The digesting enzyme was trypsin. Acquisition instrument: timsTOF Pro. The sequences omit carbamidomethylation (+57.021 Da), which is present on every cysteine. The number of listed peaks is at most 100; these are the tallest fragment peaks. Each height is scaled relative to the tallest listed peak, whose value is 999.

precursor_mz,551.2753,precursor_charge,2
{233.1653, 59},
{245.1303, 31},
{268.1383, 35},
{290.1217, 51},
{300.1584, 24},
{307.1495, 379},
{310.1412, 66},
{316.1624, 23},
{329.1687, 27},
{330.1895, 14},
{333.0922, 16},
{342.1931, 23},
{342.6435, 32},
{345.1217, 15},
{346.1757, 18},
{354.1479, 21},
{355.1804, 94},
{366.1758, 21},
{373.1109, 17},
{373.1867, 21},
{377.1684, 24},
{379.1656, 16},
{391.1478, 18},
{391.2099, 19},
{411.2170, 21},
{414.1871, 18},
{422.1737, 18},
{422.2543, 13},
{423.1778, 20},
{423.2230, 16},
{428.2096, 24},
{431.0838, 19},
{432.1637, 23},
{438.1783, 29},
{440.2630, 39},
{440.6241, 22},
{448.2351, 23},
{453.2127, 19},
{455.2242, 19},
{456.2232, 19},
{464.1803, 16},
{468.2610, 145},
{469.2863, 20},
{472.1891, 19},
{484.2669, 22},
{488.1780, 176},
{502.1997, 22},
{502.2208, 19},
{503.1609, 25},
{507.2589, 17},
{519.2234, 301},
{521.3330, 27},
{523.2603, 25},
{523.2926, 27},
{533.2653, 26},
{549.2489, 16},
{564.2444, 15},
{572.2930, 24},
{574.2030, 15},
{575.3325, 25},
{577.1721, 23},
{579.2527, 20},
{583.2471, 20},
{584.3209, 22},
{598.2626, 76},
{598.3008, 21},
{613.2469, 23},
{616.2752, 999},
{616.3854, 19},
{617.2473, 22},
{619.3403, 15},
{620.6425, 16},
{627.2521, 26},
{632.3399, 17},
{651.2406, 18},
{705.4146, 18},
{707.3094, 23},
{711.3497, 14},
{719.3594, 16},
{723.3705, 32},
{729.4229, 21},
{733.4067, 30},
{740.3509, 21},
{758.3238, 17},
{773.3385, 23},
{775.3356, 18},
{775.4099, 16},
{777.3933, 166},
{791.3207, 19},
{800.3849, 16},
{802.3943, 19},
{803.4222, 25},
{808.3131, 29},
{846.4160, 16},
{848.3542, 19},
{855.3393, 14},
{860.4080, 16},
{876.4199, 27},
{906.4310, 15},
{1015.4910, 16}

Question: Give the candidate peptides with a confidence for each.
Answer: QPFLPPDCK (near certain, 99%)

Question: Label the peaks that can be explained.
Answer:
- int. PF, 245.1303
- y2-NH3, 290.1217
- y2, 307.1495
- int. PPD, 310.1412
- b3-H2O, 355.1804
- b3, 373.1867
- y3, 422.1737
- int. LPPD, 423.2230
- b4-H2O, 468.2610
- y4-NH3, 502.1997
- y4, 519.2234
- y5-H2O, 598.2626
- y5, 616.2752
- y6-H2O, 711.3497
- b7-H2O, 777.3933
- y7, 876.4199